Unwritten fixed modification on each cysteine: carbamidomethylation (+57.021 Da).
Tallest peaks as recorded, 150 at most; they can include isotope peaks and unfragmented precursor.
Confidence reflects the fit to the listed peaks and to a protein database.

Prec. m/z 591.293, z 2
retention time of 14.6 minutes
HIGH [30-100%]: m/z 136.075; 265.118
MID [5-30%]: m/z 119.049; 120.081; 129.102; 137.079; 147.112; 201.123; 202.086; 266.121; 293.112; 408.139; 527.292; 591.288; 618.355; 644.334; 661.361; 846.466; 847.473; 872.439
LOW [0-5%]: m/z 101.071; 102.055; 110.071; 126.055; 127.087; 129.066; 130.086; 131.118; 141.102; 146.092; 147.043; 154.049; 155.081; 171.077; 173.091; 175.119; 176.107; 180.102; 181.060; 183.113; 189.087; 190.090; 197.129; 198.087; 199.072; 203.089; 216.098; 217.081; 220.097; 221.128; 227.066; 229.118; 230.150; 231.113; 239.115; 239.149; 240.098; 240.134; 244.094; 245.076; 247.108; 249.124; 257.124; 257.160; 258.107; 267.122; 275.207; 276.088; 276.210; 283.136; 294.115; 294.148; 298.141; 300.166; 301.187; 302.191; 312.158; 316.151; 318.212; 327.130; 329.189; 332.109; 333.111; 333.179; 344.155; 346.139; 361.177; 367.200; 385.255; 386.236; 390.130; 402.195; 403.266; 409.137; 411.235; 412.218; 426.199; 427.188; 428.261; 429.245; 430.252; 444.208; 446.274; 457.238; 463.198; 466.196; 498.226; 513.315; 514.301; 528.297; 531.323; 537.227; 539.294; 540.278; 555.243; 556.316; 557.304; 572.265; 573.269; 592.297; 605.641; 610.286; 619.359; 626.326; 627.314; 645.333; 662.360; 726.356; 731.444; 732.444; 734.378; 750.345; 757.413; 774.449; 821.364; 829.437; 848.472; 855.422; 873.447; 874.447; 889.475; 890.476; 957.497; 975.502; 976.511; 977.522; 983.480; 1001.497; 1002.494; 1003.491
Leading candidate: YEDLSQQK(+43.01)K, probable, 90%
Calculated monoisotopic mass: 1180.5724 Da; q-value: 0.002; Protein match: Uncharacterized protein (PTTT1_LOCUS38494, A0A8J9X6N9); Location: 101-109; Protein's organism: Phaeodactylum tricornutum; Neutral mass: 1180.571 Da; Residues whose order the peaks leave open: Y1-E2, S5-Q6
Peak identities:
101.071: Imm-Q
102.055: Imm-E
129.102: y1-H2O
130.086: y1-NH3
136.075: Imm-Y
137.079: Imm-Y isotope
147.112: y1
183.113: int(LS-H2O)
198.087: int(SQ-H2O)
201.123: int(LS)
216.098: int(SQ)
217.081: int(ED-CO)
227.066: int(ED-H2O)
229.118: int(DL)
245.076: int(ED)
257.124: int(QQ)
265.118: a2
266.121: a2 isotope
267.122: a2 2nd isotope
293.112: b2
294.115: b2 isotope
298.141: int(DLS-H2O)
300.166: int(QK(+43.01))
301.187: y2-NH3
316.151: int(DLS)
318.212: y2
344.155: int(SQQ)
390.130: b3-H2O
408.139: b3
428.261: y3-H2O
429.245: y3-NH3
430.252: y3-NH3 isotope
444.208: int(DLSQ)
446.274: y3
457.238: int(LSQQ)
556.316: y4-H2O
557.304: y4-NH3
591.288: precursor++
644.334: y5-NH3
645.333: y5-NH3 isotope
661.361: y5
662.360: y5 isotope
757.413: y6-NH3
774.449: y6
872.439: y7-NH3
873.447: y7-NH3 isotope
874.447: y7-NH3 2nd isotope
889.475: y7
890.476: y7 isotope
1001.497: y8-NH3
1002.494: y8-NH3 isotope
1003.491: y8-NH3 2nd isotope

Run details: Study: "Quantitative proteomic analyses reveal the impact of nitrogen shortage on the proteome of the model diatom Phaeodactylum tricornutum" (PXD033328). Species sampled: Phaeodactylum tricornutum. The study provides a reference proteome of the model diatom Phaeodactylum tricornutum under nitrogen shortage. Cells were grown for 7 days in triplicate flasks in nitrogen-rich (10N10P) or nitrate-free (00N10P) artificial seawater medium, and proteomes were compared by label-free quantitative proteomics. Experimental condition: strain: Pt1 CCMP2561; material: cells; time: 7 days. Protein digestion was performed with trypsin. Instrument used: Q Exactive HF. Fragmentation used: HCD.